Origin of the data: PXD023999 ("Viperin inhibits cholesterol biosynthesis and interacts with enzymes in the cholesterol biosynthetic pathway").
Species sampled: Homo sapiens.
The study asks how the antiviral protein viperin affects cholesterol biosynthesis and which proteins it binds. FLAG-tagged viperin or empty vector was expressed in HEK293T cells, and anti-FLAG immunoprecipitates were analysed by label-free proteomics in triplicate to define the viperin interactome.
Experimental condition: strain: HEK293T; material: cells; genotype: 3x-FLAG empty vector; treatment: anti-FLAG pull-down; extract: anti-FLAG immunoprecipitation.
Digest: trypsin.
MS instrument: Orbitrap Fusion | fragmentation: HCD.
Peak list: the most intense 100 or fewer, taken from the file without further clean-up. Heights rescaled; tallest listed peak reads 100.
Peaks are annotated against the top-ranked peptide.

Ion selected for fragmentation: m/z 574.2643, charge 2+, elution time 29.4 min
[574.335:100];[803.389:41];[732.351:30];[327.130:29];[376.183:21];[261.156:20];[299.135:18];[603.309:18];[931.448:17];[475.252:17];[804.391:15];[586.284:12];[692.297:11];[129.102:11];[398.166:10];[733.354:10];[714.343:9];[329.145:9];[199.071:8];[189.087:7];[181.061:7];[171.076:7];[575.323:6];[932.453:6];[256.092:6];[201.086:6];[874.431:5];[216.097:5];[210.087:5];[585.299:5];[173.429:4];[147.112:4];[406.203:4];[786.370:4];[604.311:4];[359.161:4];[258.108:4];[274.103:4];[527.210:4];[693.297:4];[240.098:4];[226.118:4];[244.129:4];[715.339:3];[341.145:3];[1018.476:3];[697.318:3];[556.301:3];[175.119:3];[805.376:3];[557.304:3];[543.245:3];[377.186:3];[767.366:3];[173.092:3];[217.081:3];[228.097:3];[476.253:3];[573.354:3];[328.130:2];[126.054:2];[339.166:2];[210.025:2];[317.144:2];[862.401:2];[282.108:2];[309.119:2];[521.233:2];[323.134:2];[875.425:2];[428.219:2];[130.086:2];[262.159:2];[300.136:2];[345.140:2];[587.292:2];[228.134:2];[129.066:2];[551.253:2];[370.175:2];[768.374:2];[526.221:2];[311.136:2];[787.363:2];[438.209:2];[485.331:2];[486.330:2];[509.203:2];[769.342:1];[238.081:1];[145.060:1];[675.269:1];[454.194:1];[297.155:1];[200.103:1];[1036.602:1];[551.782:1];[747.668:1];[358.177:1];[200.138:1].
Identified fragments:
m/z 129.066: int(GA)
m/z 129.102: y1-H2O
m/z 130.086: y1-NH3
m/z 145.060: int(SG)
m/z 147.112: y1
m/z 173.092: int(AE-CO)
m/z 189.087: a2
m/z 199.071: b2-H2O
m/z 200.103: int(GAA)
m/z 200.138: int(QV-CO)
m/z 201.086: int(AE)
m/z 216.097: int(SGA)
m/z 217.081: b2
m/z 228.134: int(QV)
m/z 240.098: int(EQ-H2O)
m/z 244.129: y2-NH3
m/z 256.092: b3-H2O
m/z 258.108: int(EQ)
m/z 261.156: y2
m/z 262.159: y2 isotope
m/z 274.103: b3
m/z 311.136: int(AEQ-H2O)
m/z 317.144: a4
m/z 327.130: b4-H2O
m/z 328.130: b4-H2O isotope
m/z 329.145: int(AEQ)
m/z 345.140: b4
m/z 376.183: y3
m/z 377.186: y3 isotope
m/z 398.166: b5-H2O
m/z 475.252: y4
m/z 476.253: y4 isotope
m/z 527.210: b6-H2O
m/z 585.299: y5-H2O
m/z 586.284: y5-NH3
m/z 587.292: y5-NH3 isotope
m/z 603.309: y5
m/z 604.311: y5 isotope
m/z 714.343: y6-H2O
m/z 732.351: y6
m/z 733.354: y6 isotope
m/z 803.389: y7
m/z 804.391: y7 isotope
m/z 874.431: y8
m/z 931.448: y9
m/z 932.453: y9 isotope
m/z 1018.476: y10
Best match: ESGAAEQVDNK
Estimated confidence: 99%
Lower-ranked matches: none
Modified residues: none
Matched intensity: 59%
Cleavages seen: 10 of 10
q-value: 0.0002
Source protein: Rabankyrin-5 (ANKFY1, Q9P2R3)
Neutral mass: 1146.514 Da